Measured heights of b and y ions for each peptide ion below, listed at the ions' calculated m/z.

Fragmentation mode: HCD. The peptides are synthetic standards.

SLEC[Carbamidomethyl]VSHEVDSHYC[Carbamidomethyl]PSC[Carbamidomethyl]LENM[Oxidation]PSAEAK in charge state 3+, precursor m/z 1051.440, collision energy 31
147.113 / 109 y(1)+
201.123 / 474 b(2)+
218.150 / 514 y(2)+
330.166 / 411 b(3)+
347.193 / 178 y(3)+
490.197 / 174 b(4)+
602.314 / 999 y(6)+
676.795 / 497 y(12)++
690.796 / 504 b(12)++
749.350 / 139 y(7)+
772.328 / 162 b(13)++
852.343 / 202 b(14)++
942.399 / 372 b(8)+
1041.467 / 367 b(9)+
1156.494 / 460 b(10)+
1243.526 / 222 b(11)+
1449.635 / 162 y(13)+

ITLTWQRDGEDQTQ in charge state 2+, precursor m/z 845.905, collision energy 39
147.076 / 997 y(1)+
215.139 / 999 b(2)+
248.124 / 674 y(2)+
328.223 / 34 b(3)+
429.271 / 119 b(4)+
615.350 / 31 b(5)+
789.363 / 16 y(13)++
899.510 / 55 b(7)+
948.402 / 197 y(8)+
1014.537 / 106 b(8)+
1071.558 / 31 b(9)+
1076.460 / 151 y(9)+
1200.601 / 112 b(10)+
1262.540 / 249 y(10)+
1315.628 / 561 b(11)+
1363.587 / 230 y(11)+
1443.686 / 70 b(12)+
1476.671 / 119 y(12)+
1577.719 / 43 y(13)+

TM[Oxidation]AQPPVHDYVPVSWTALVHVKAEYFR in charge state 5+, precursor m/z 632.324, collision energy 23
175.119 / 43 y(1)+
249.090 / 96 b(2)+
320.127 / 26 b(3)+
407.216 / 19 y(6)++
421.240 / 32 y(10)+++
444.919 / 31 y(11)+++
448.186 / 126 b(4)+
478.602 / 117 y(12)+++
485.251 / 25 y(3)+
525.280 / 74 y(8)++
540.628 / 120 y(13)+++
569.639 / 169 y(14)+++
574.814 / 113 y(9)++
578.758 / 197 b(10)++
614.293 / 180 y(4)+
628.292 / 999 b(11)++
631.356 / 245 y(10)++
635.012 / 127 y(16)+++
666.875 / 579 y(11)++
676.819 / 105 b(12)++
685.330 / 58 y(5)+
717.399 / 707 y(12)++
722.390 / 30 y(18)+++
726.353 / 185 b(13)++
769.869 / 121 b(14)++
782.396 / 50 b(21)+++
806.418 / 55 y(20)+++
810.438 / 277 y(13)++
813.425 / 51 y(6)+
853.954 / 468 y(14)++
903.489 / 41 y(15)++
952.015 / 45 y(16)++
1255.578 / 87 b(11)+

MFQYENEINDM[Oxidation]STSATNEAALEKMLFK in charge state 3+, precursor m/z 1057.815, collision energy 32
147.113 / 178 y(1)+
279.116 / 539 b(2)+
294.181 / 261 y(2)+
407.175 / 999 b(3)+
407.265 / 187 y(3)+
525.804 / 31 y(9)++
538.306 / 121 y(4)+
570.238 / 171 b(4)+
647.347 / 54 y(11)++
666.401 / 190 y(5)+
697.871 / 68 y(12)++
699.281 / 124 b(5)+
776.906 / 56 y(14)++
795.443 / 162 y(6)+
813.324 / 52 b(6)+
827.429 / 47 y(15)++
908.527 / 144 y(7)+
942.366 / 168 b(7)+
944.463 / 146 y(17)++
979.565 / 174 y(8)+
1001.977 / 144 y(18)++
1050.602 / 166 y(9)+
1055.450 / 43 b(8)+
1058.998 / 507 y(19)++
1115.540 / 229 y(20)++
1179.644 / 92 y(10)+
1180.061 / 72 y(21)++
1237.083 / 233 y(22)++
1301.604 / 105 y(23)++
1383.136 / 156 y(24)++
1394.735 / 189 y(12)+
1465.772 / 99 y(13)+
1552.804 / 154 y(14)+
1653.852 / 78 y(15)+
1740.884 / 76 y(16)+

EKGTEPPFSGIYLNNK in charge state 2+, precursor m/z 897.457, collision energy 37
147.113 / 286 y(1)+
258.145 / 517 b(2)+
261.156 / 735 y(2)+
315.166 / 548 b(3)+
375.199 / 877 y(3)+
416.214 / 306 b(4)+
487.235 / 164 b(9)++
488.283 / 536 y(4)+
545.257 / 275 b(5)+
576.806 / 51 y(10)++
625.332 / 302 y(11)++
642.309 / 56 b(6)+
651.346 / 794 y(5)+
710.361 / 54 b(13)++
739.362 / 21 b(7)+
740.378 / 18 y(13)++
764.430 / 117 y(6)+
821.452 / 229 y(7)+
886.430 / 80 b(8)+
908.484 / 317 y(8)+
973.463 / 57 b(9)+
1030.484 / 96 b(10)+
1055.552 / 144 y(9)+
1143.568 / 82 b(11)+
1152.605 / 316 y(10)+
1249.658 / 999 y(11)+
1306.631 / 22 b(12)+
1378.700 / 42 y(12)+

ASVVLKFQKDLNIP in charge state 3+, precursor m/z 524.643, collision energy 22
116.071 / 999 y(1)+
159.076 / 138 b(2)+
229.155 / 41 y(2)+
258.145 / 70 b(3)+
357.213 / 125 b(4)+
470.297 / 80 b(5)+
551.816 / 23 y(9)++
598.392 / 20 b(6)+
608.358 / 132 y(10)++
615.366 / 32 b(11)++
657.893 / 356 y(11)++
672.388 / 405 b(12)++
699.404 / 15 y(6)+
707.427 / 309 y(12)++
728.930 / 673 b(13)++
745.461 / 19 b(7)+
750.943 / 81 y(13)++
873.519 / 69 b(8)+
1001.614 / 8 b(9)+

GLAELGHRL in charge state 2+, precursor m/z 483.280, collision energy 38
132.102 / 291 y(1)+
171.113 / 707 b(2)+
241.645 / 114 y(4)++
242.150 / 322 b(3)+
288.203 / 213 y(2)+
425.262 / 153 y(3)+
482.283 / 999 y(4)+
595.367 / 682 y(5)+
724.410 / 310 y(6)+
795.447 / 635 y(7)+

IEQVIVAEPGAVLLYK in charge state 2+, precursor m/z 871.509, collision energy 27
147.113 / 31 y(1)+
243.134 / 127 b(2)+
310.176 / 89 y(2)+
371.193 / 749 b(3)+
423.260 / 115 y(3)+
470.261 / 715 b(4)+
536.344 / 116 y(4)+
583.345 / 322 b(5)+
635.413 / 34 y(5)+
682.413 / 149 b(6)+
686.416 / 12 y(13)++
706.450 / 12 y(6)+
750.445 / 19 y(14)++
753.451 / 90 b(7)+
763.471 / 33 y(7)+
860.524 / 870 y(8)+
882.493 / 84 b(8)+
989.567 / 433 y(9)+
1060.604 / 957 y(10)+
1159.672 / 999 y(11)+
1206.673 / 13 b(12)+
1272.756 / 696 y(12)+
1371.825 / 173 y(13)+
1432.841 / 8 b(14)+
1499.883 / 22 y(14)+

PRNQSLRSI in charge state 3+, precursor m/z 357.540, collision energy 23
127.584 / 7 b(2)++
132.102 / 56 y(1)+
184.606 / 89 b(3)++
219.134 / 57 y(2)+
244.663 / 30 y(4)++
248.635 / 388 b(4)++
254.161 / 256 b(2)+
288.179 / 56 y(5)++
292.151 / 237 b(5)++
368.204 / 215 b(3)+
375.235 / 669 y(3)+
409.230 / 32 y(7)++
426.744 / 95 b(7)++
470.260 / 131 b(8)++
487.281 / 562 y(8)++
488.319 / 999 y(4)+
496.263 / 193 b(4)+
575.351 / 930 y(5)+
583.295 / 100 b(5)+
703.410 / 26 y(6)+

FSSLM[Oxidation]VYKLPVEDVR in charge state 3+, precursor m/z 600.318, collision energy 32
175.119 / 228 y(1)+
235.108 / 210 b(2)+
274.187 / 379 y(2)+
357.693 / 170 y(6)++
389.214 / 60 y(3)+
486.747 / 45 b(8)++
518.257 / 180 y(4)+
591.815 / 150 b(10)++
617.325 / 173 y(5)+
682.866 / 159 y(11)++
714.378 / 999 y(6)+
739.408 / 72 y(12)++
782.924 / 172 y(13)++
826.440 / 244 y(14)++
827.462 / 408 y(7)+
955.557 / 169 y(8)+
972.486 / 152 b(8)+
1118.620 / 164 y(9)+

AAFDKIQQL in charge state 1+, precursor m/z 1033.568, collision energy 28
143.081 / 34 b(2)+
260.160 / 33 y(2)+
290.150 / 51 b(3)+
388.219 / 32 y(3)+
405.177 / 291 b(4)+
533.272 / 330 b(5)+
629.398 / 115 y(5)+
646.356 / 999 b(6)+
744.425 / 63 y(6)+
774.414 / 497 b(7)+
891.493 / 101 y(7)+
902.473 / 368 b(8)+

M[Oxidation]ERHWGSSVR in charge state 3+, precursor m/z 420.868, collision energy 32
175.119 / 409 y(1)+
274.187 / 34 y(2)+
285.626 / 46 b(4)++
346.180 / 18 y(6)++
361.219 / 122 y(3)+
378.666 / 23 b(5)++
407.177 / 39 b(6)++
414.709 / 66 y(7)++
433.186 / 181 b(3)+
448.251 / 305 y(4)+
492.760 / 163 y(8)++
505.273 / 999 y(5)+
557.281 / 121 y(9)++
570.245 / 287 b(4)+
691.352 / 239 y(6)+
828.411 / 26 y(7)+